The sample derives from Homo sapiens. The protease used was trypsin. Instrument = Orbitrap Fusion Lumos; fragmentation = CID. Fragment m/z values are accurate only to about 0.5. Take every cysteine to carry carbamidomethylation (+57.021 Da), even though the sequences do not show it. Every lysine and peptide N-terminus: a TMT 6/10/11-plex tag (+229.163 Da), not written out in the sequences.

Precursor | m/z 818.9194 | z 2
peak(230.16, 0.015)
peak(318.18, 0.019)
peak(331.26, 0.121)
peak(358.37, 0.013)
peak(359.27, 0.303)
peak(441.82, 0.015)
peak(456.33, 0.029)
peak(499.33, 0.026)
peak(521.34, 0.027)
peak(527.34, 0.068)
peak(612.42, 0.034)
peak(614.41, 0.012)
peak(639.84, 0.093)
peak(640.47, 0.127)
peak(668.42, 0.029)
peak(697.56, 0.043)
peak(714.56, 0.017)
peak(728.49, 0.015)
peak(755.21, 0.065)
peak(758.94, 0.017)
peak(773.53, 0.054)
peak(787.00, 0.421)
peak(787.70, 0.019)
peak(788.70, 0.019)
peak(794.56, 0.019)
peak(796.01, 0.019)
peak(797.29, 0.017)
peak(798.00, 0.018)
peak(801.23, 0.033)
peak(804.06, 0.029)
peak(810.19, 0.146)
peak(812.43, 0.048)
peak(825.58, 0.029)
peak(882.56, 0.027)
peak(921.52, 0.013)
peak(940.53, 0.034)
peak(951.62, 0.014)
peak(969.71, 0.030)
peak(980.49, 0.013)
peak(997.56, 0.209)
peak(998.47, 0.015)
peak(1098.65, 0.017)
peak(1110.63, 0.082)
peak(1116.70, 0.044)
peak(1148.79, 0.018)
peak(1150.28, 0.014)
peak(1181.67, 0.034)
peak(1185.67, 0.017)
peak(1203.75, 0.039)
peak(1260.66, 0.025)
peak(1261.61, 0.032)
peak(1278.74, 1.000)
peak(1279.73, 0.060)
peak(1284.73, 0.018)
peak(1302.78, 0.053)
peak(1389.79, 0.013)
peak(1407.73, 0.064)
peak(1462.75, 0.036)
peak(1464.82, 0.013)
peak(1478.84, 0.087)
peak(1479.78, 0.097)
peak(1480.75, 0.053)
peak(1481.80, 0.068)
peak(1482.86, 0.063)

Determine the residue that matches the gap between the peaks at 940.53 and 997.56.
The separation is 57.03, consistent with glycine (G) at residue mass 57.02.

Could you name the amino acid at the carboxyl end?
R, arginine.

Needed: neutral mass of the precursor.
M = (m/z − 1.00728) × 2 = 1635.824 Da.

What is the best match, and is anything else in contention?
EPALGQGSFSVCR
Conf.: 0.99
Lower-ranked matches: none found

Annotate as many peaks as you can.
1278.74 [y12+]; 359.27 [b1+]; 997.56 [y9+]; 810.19 [prec-H2O++]; 640.47 [b4+]; 331.26 [a1+]; 639.84 [y12++]; 1110.63 [y10+]; 527.34 [b3+]; 1279.73 [y12+ isotope]; 1302.78 [b11+]; 812.43 [y7+]; 1116.70 [b9+]; 697.56 [b5+]; 1203.75 [b10+]; 1462.75 [b12+]; 1181.67 [y11+]; 940.53 [y8+]; 612.42 [a4+]; 1261.61 [y12-NH3+]; 969.71 [b8+]; 825.58 [b6+]; 668.42 [y5+]; 456.33 [b2+]; 882.56 [b7+]; 521.34 [y4+]; 1260.66 [y12-H2O+]; 1284.73 [b11-H2O+]; 1185.67 [b10-H2O+]; 1098.65 [b9-H2O+]; 998.47 [y9+ isotope]; 951.62 [b8-H2O+]

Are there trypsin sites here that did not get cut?
None.

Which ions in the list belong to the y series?
y4, y5, y7, y8, y9, y10, y11 and y12.